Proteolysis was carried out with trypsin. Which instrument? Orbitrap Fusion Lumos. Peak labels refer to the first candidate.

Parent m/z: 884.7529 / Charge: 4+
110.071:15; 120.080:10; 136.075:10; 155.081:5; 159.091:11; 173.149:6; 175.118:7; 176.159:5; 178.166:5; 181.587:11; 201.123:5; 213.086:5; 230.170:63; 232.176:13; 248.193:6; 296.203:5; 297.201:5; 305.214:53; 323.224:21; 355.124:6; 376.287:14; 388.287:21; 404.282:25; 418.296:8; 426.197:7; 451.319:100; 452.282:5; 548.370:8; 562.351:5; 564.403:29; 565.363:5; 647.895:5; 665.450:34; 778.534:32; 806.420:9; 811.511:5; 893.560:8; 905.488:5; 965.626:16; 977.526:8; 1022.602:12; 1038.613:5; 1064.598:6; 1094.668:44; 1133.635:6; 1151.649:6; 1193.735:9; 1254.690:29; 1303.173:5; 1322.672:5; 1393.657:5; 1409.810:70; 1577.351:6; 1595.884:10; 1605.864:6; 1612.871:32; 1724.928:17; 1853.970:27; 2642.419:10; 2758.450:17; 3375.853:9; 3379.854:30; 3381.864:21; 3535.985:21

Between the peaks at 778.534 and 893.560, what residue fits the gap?
A gap of 115.026 fits aspartate (D), residue mass 115.027.

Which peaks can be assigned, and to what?
159.09 immonium W, 201.12 int(VT), 305.21 intact tag, 376.29 a1+, 404.28 b1+, 451.32 y1+, 562.35 int(K[TMTpro]E), 564.40 y2+, 647.90 b6++, 665.45 y3+, 778.53 y4+, 806.42 int(K[TMTpro]EED), 893.56 y5+, 965.63 b3+, 1022.60 y6+, 1094.67 b4+, 1133.64 y7-H2O+, 1151.65 y7+, 1193.74 b5+, 1409.81 b7+, 1595.88 b8+, 1724.93 b9+, 1853.97 b10+, 2758.45 b15+, 3535.99 p+

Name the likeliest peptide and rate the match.
[TMTpro]-VK[TMTpro]EEVTDWEEVK[TMTpro]EEDLTIK[TMTpro] 99%